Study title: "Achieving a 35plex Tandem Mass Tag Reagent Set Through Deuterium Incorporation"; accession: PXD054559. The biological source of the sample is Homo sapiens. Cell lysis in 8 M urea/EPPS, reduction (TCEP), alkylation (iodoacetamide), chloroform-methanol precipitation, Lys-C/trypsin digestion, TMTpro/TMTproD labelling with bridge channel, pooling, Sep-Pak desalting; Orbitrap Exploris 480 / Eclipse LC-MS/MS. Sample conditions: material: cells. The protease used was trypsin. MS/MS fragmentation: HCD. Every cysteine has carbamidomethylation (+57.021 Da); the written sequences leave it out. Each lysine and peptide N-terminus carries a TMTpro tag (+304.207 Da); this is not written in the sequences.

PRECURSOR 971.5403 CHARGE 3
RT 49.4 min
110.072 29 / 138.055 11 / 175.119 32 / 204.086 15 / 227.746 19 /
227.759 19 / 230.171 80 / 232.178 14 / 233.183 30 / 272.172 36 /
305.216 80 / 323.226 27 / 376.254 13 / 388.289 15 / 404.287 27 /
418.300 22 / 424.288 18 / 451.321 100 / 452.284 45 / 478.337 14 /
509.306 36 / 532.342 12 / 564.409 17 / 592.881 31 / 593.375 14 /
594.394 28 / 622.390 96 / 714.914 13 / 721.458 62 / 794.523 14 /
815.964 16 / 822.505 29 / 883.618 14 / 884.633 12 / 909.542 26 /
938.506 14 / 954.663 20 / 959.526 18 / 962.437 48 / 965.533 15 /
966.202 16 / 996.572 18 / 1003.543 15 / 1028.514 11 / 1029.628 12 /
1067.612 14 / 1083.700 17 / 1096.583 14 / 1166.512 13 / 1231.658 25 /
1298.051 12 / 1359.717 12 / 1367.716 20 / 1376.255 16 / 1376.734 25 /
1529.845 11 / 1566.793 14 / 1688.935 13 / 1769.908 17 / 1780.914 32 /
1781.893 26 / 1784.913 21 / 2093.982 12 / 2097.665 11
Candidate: FGIVTSSAGTGTTEDTEAKK (very strong)
Formula: C108[13C]21H213N25[15N]6O43; Calculated mass: 2911.5960 Da; Intensity explained: 45%; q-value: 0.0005; Protein match: SAP domain-containing ribonucleoprotein (SARNP, P82979); Residues the ladder does not order: G9-G11, E14-D15
Labelled peaks: 451.321 y1; 883.618 y2; 954.663 y3; 1083.700 y4; 592.881 y5++; 714.914 y7++; 815.964 y9++; 1096.583 y16++; 452.284 b1; 509.306 b2; 622.390 b3; 721.458 b4; 822.505 b5; 909.542 b6; 996.572 b7; 1067.612 b8; 1231.658 b19++; 424.288 a1; 594.394 a3; 965.533 precursor-H2O+++; 305.216 intact tag